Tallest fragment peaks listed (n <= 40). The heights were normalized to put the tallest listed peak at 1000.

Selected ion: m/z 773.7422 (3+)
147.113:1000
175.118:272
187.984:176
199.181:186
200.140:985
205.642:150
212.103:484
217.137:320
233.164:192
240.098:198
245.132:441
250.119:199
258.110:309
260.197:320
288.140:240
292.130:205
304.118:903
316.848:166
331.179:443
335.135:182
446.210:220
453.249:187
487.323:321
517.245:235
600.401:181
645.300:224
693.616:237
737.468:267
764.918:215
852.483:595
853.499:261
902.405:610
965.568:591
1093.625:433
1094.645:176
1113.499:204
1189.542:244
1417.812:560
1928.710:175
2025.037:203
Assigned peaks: 147.113 y1 +K, 260.197 y2 +L, 487.323 y4 +NL, 600.401 y5 +L, 737.468 y6 +H, 852.483 y7 +D, 965.568 y8 +L, 1093.625 y9 +Q, 1417.812 y12 +PNI, 200.140 b2 +AK, 331.179 b3 +M, 446.210 b4 +D, 517.245 b5 +A, 645.300 b6 +Q, 902.405 b8 +QE, 1113.499 b10 +PN, 764.918 y13-H2O^2+, 250.119 b5-H2O^2+, 212.103 int PN, 240.098 int QE-H2O, 258.110 int QE
Top hit: AKMDAQQEPNIQLDHLNLLK
Conf.: 99%
Formula: C100H167N29O32S; Calculated mass: 2318.2053 Da; Precursor mass error: -0.2 ppm; Matched intensity: 64%; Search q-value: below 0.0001; Observed mass: 2318.205 Da

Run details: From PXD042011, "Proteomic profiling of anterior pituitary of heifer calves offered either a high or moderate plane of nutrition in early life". The sample was prepared from Bos taurus. Protease: trypsin. Precursors were fragmented using HCD; instrument: Q Exactive HF.